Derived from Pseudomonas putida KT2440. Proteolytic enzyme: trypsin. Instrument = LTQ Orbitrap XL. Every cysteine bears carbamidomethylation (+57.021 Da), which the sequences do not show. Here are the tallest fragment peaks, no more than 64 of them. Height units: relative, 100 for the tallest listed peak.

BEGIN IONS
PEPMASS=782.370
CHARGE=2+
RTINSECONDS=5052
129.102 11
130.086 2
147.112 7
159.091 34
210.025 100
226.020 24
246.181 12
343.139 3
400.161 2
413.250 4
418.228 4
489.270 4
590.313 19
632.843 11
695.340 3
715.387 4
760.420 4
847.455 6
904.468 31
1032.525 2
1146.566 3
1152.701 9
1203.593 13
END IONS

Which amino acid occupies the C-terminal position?
It is lysine (K).

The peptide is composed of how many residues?
Residue count: 16.

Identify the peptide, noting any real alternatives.
  SSWGNQGSAVTAGDVK: high

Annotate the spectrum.
147.112  y1+
246.181  y2+
418.228  y4+
489.270  y5+
590.313  y6+
760.420  y8+
847.455  y9+
904.468  y10+
1032.525  y11+
1146.566  y12+
1203.593  y13+
695.340  y14++
129.102  y1-H2O+
130.086  y1-NH3+
343.139  b3-H2O+
400.161  b4-H2O+
159.091  immonium W

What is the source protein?
Gluconate 2-dehydrogenase cytochrome c subunit (PP_3382, Q88HH6), residues 399 to 414.

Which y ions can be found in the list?
y1, y2, y4, y5, y6, y8, y9, y10, y11, y12, y13 and y14.